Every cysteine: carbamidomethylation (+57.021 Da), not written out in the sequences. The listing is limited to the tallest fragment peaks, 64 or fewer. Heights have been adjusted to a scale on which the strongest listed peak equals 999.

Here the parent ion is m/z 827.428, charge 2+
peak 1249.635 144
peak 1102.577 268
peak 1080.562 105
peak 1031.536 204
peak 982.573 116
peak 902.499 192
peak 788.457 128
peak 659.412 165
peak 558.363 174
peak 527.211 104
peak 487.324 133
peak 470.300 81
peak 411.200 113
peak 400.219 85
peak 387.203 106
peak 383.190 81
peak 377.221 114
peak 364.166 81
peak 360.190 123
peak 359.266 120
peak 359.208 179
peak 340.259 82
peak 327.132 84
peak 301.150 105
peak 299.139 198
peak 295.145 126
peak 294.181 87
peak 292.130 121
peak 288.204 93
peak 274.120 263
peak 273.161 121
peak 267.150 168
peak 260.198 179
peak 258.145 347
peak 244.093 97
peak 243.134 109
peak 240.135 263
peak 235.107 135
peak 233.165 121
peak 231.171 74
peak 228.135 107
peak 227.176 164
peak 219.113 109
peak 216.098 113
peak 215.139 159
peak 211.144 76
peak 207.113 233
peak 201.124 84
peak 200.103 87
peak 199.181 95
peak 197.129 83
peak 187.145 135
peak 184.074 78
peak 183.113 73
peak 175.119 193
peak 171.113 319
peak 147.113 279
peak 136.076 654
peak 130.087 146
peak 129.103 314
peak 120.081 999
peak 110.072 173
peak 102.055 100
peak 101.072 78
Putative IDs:
* IGSFFAENETAQVIK - 99%
Modifications: none; Calculated mass: 1652.8410 Da; Matched intensity: 62%; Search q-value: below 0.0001; Species: Neurospora crassa
What each peak is: 120.081: imm F; 258.145: b3; 171.113: b2; 129.103: y1-18; 147.113: y1; 1102.577: y10; 240.135: b3-18; 274.120: int GSF-18; 207.113: int SF-28; 1031.536: y9; 902.499: y8; 260.198: y2; 558.363: y5; 267.150: int FF-28; 659.412: y6; 130.087: y1-17; 1249.635: y11; 235.107: int SF; 487.324: y4; 788.457: y7; 295.145: int FF; 292.130: int GSF; 359.266: y3; 216.098: int EN-28; 219.113: int FA; 228.135: int QV; 387.203: b4-18; 301.150: int TAQ; 102.055: imm E; 244.093: int EN; 200.103: int AQ; 400.219: int TAQV; 470.300: y4-17; 101.072: imm Q

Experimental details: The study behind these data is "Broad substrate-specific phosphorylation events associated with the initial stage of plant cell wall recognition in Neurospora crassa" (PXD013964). Material from Neurospora crassa was analysed. Conditions of this sample: strain: FGSC 2489; genotype: wild type; medium: Vogel's salts, pre-grown on 2% sucrose; treatment: cellobiose; dose: 0.5%; time: 2 minute. Proteins were cut into peptides with trypsin. Spectra were acquired on Q Exactive.